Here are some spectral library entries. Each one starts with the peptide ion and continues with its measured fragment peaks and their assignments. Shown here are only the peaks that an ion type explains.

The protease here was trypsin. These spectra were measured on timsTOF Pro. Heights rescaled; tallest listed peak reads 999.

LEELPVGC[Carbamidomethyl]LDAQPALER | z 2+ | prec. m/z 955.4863
[
#1 372.176|63 = b3
#2 417.247|16 = y3
#3 582.310|19 = b5
#4 585.326|36 = y5
#5 663.362|18 = b6-H2O
#6 681.389|32 = b6
#7 713.396|70 = y6
#8 898.424|15 = b8
#9 1172.568|36 = y10
#10 1229.570|30 = y11
#11 1425.711|342 = y13
#12 1538.799|65 = y14
#13 1909.959|999 = parent
]
ID confidence: 0.99

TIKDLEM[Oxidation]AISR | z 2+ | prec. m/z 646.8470
[
#1 262.149|42 = y2
#2 446.268|75 = y4
#3 458.259|79 = b4
#4 486.255|46 = int. KDLE
#5 530.767|111 = y9-H2O++
#6 551.285|15 = b10-NH3++
#7 593.307|150 = y5
#8 637.837|57 = parent-H2O++
#9 700.381|16 = b6
#10 704.334|67 = y6-H2O
#11 722.347|260 = y6
#12 771.433|168 = y7-CH4SO
#13 817.412|28 = y7-H2O
#14 835.432|252 = y7
#15 886.461|407 = y8-CH4SO
#16 950.459|505 = y8
#17 1014.555|516 = y9-CH4SO
#18 1031.536|18 = b9
#19 1060.536|128 = y9-H2O
#20 1078.552|999 = y9
#21 1292.684|449 = parent
]
ID confidence: 0.99

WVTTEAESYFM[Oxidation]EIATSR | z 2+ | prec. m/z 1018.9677
[
#1 258.155|11 = a2
#2 363.199|33 = y3
#3 387.200|27 = b3
#4 434.233|50 = y4
#5 547.318|21 = y5
#6 589.296|35 = a5
#7 599.283|20 = b5-H2O
#8 617.291|54 = b5
#9 676.354|33 = y6
#10 688.326|34 = b6
#11 775.352|11 = y13++
#12 799.364|34 = b7-H2O
#13 817.373|93 = b7
#14 867.393|11 = y15-H2O++
#15 904.401|51 = b8
#16 970.463|61 = y8
#17 1049.452|10 = b9-H2O
#18 1067.456|24 = b9
#19 1133.531|27 = y9
#20 1134.534|32 = y9 13C
#21 1220.559|23 = y10
#22 1349.596|23 = y11
#23 1420.635|22 = y12
#24 1751.789|66 = y15
#25 2036.918|999 = parent
]
ID confidence: 0.99

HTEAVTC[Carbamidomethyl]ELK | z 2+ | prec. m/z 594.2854
[
#1 320.155|155 = b6++
#2 391.127|149 = int. TC[Carbamidomethyl]E
#3 421.182|254 = b4-H2O
#4 439.193|699 = b4
#5 510.264|506 = a5
#6 520.252|153 = b5-H2O
#7 538.261|254 = b5
#8 549.264|483 = y4
#9 621.299|828 = b6-H2O
#10 639.307|417 = b6
#11 650.315|630 = y5
#12 749.385|171 = y6
#13 781.329|340 = b7-H2O
#14 802.419|427 = y7-H2O
#15 910.375|232 = b8-H2O
#16 928.379|988 = b8
#17 931.441|234 = y8-H2O
#18 949.459|999 = y8
#19 1050.518|252 = y9
]
ID confidence: 0.99